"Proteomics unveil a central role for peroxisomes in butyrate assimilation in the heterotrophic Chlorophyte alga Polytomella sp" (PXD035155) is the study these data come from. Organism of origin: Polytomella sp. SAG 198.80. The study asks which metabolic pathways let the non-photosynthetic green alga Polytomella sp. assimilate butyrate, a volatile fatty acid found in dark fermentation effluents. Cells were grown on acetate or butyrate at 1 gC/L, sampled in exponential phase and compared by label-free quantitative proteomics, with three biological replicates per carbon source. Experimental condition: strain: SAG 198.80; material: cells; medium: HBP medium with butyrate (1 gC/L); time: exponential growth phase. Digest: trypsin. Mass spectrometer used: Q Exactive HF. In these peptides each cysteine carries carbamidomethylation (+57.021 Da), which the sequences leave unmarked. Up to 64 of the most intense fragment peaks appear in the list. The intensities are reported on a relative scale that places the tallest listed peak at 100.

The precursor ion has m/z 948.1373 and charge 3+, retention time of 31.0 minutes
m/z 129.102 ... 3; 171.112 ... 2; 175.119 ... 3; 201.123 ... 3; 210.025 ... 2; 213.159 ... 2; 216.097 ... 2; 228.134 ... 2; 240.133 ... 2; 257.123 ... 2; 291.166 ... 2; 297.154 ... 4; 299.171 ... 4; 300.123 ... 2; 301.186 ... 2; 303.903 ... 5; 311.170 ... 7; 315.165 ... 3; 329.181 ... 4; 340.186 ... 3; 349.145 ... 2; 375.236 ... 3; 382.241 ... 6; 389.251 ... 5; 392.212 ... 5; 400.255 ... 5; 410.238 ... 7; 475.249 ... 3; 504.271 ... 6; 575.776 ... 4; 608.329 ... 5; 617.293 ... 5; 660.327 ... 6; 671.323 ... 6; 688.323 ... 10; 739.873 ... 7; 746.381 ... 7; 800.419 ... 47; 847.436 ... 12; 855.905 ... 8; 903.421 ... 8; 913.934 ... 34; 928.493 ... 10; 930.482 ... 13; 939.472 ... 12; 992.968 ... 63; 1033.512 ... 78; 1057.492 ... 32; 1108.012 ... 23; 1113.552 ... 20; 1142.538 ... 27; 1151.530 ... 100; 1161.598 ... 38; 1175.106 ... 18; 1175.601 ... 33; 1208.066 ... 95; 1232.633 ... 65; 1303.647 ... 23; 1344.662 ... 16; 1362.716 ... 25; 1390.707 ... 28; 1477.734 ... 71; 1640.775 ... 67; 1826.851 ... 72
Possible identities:
1) LGGTVLSTESAGEYSSAAKGETLEDTIR (prob. 99%)
Mods: none
Formula: C119H196N32O48
Monoisotopic mass: 2841.3880 Da
Error: +0.7 ppm
Share of listed intensity explained: 72%
Cleavages seen: 19 of 27
Source protein: aspartate carbamoyltransferase (PPAR00522_LOCUS6711, A0A7S0YB25)
Protein positions: 116-143
Neutral mass: 2841.390 Da
Assignments: y1 +R (175.12), y3 +TI (389.25), y4 +D (504.27), y7 +TLE (847.44), y9 +GE (1033.51), y10 +K (1161.60), y11 +A (1232.63), y13 +SA (1390.71), y14 +S (1477.73), y15 +Y (1640.78), y17 +GE (1826.85), y17++ (913.93), y19++ +SA (992.97), y20++ +E (1057.49), y21++ +T (1108.01), y22++ +S (1151.53), y23++ +L (1208.07), b2 +LG (171.11), b3 +G (228.13), b4 +T (329.18), y22-H2O++ (1142.54), b4-H2O (311.17), b5-H2O (410.24), a4 (301.19), internal-TV (201.12), internal-VL (213.16), internal-GGT (216.10), internal-KGE-H2O (297.15), internal-KGE (315.17)